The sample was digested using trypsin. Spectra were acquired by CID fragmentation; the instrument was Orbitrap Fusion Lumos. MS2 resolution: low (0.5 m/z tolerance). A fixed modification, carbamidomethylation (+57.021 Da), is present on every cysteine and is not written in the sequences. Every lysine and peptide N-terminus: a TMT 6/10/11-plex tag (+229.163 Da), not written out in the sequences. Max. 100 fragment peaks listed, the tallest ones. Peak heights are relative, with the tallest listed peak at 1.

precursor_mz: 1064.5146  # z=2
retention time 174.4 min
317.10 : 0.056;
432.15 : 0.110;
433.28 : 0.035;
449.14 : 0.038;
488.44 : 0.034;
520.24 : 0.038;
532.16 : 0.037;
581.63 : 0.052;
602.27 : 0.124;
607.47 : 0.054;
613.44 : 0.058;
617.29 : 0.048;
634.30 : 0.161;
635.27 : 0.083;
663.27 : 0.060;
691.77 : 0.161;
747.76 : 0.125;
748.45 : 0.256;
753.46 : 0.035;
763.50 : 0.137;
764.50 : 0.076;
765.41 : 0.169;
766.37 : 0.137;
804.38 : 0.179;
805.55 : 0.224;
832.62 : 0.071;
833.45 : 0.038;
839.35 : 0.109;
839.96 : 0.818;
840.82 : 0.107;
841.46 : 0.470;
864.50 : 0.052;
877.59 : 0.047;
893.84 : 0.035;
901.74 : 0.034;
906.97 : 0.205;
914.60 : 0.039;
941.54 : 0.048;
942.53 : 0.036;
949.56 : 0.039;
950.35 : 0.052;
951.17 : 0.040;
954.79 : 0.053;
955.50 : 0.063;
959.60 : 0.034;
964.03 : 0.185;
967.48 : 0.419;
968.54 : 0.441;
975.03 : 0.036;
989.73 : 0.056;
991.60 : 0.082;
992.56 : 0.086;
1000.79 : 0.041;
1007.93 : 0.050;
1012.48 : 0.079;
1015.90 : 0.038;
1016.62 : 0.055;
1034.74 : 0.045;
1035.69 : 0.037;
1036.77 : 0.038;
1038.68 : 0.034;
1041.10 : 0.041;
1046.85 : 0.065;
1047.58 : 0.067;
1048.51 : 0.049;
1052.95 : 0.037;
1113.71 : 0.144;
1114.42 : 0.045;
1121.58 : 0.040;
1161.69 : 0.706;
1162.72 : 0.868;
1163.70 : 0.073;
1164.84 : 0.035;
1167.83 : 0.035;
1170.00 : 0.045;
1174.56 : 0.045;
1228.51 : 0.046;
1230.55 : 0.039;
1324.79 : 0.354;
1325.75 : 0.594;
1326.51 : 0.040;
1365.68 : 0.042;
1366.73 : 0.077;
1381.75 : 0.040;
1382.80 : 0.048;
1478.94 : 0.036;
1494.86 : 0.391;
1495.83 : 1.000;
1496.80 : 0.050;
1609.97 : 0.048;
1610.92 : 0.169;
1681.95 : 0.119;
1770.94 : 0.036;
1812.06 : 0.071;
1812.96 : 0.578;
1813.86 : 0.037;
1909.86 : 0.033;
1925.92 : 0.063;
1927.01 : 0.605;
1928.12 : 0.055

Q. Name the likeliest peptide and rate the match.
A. ETFGVNNAVYGIDAMNPS (99%)

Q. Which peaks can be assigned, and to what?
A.
| m/z | ion |
|---|---|
| 317.10 | y3 +NPS |
| 634.30 | y6 +DAM |
| 804.38 | y8 +GI |
| 967.48 | y9 +Y |
| 1365.68 | y13 |
| 607.47 | b3 +ETF |
| 763.50 | b5 +GV |
| 877.59 | b6 +N |
| 991.60 | b7 +N |
| 1161.69 | b9 +AV |
| 1324.79 | b10 +Y |
| 1381.75 | b11 +G |
| 1494.86 | b12 +I |
| 1609.97 | b13 +D |
| 1812.06 | b15 +AM |
| 1925.92 | b16 +N |
| 617.29 | y6-NH3 |
| 949.56 | y9-H2O |
| 1034.74 | a8 |
| 635.27 | y6 iso1 |
| 764.50 | b5 iso1 |